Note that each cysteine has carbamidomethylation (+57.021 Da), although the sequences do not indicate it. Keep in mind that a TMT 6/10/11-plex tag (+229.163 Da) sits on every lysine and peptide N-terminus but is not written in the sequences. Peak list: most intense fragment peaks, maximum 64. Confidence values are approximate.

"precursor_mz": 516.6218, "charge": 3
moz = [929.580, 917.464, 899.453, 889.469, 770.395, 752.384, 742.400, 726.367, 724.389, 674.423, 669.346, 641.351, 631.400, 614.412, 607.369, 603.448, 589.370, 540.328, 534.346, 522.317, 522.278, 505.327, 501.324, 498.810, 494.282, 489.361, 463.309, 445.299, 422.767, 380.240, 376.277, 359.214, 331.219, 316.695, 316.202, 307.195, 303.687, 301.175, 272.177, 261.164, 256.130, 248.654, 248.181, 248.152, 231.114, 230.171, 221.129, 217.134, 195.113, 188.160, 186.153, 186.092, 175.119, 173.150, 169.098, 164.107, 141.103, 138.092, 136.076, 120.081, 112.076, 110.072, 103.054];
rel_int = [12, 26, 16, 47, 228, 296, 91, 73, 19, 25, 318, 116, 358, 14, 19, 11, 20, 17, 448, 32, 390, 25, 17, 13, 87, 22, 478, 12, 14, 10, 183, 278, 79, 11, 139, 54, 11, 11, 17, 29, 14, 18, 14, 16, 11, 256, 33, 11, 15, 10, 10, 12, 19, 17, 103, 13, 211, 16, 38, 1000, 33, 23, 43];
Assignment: EYFTFPASK
Confidence: near certain
Molecular formula: C69[13C]8H112N12[15N]2O19 | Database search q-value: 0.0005
Assignments: 120.08 Imm-F; 136.08 Imm-Y; 141.10 int(PA-CO); 169.10 int(PA); 230.17 intact tag; 256.13 int(PAS); 307.20 y4-H2O 2+; 316.20 y4 2+; 331.22 a1; 359.21 b1; 376.28 y1; 445.30 y2-H2O; 463.31 y2; 494.28 a2; 522.28 b2; 534.35 y3; 631.40 y4; 641.35 a3; 669.35 b3; 742.40 a4; 752.38 b4-H2O; 770.40 b4; 889.47 a5; 899.45 b5-H2O; 917.46 b5

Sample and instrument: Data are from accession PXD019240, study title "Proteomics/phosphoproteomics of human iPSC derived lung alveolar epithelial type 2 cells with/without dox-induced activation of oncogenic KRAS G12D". Sample organism: Homo sapiens. Experimental condition: strain: iPSC line with NKX2-1 GFP and SFTPC tdTomato reporters; material: iPSC-derived alveolar epithelial type 2 cells; genotype: doxycycline-inducible KRAS G12D in AAVS1; extract: whole proteome; tmt mix: doxycycline vs vehicle. The protein sample was treated with trypsin for digestion. Instrument of acquisition: Q Exactive HF-X. Where isotope peaks gave a fragment's charge, it was converted to its singly charged m/z.